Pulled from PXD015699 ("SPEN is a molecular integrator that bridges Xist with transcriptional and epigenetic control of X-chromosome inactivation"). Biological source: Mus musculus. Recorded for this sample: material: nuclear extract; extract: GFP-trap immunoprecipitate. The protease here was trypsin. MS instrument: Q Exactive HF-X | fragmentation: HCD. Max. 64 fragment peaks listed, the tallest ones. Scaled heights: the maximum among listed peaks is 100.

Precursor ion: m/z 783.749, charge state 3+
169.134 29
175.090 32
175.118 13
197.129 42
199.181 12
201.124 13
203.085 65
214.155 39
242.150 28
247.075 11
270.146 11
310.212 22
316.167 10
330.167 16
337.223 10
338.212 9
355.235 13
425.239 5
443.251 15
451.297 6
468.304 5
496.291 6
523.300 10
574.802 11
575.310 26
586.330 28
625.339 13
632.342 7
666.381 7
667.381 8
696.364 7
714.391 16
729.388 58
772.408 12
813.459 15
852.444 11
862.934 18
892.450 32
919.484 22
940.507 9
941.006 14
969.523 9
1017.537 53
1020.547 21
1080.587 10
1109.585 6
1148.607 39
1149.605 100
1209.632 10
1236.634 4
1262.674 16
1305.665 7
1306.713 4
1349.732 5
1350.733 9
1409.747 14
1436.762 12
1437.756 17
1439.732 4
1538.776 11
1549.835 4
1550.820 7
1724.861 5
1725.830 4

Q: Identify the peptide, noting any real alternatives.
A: MAIPVLWEFLEKYPSAEVAR
Confidence: 99%

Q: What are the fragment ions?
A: y10 1149.605 | b2 203.085 | y7 729.388 | y17++ 1017.537 | internal PV 197.129 | a2 175.090 | y8 892.450 | internal PV-CO 169.134 | internal IPV 310.212 | y15++ 919.484 | y9 1020.547 | y14++ 862.934 | y11 1262.674 | y12 1409.747 | y1 175.118 | y13 1538.776 | b3 316.167 | b8 940.507 | y6 632.342 | y12-H2O++ 696.364 | internal PVLW 496.291 | y19++ 1109.585 | y14 1724.861

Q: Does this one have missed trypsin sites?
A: Uncut after K12; total 1.

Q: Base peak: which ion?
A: m/z 1149.605 is due to y10, that is, the last 10 residues (EKYPSAEVAR), charge 1+.

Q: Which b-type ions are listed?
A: b2, b3 and b8.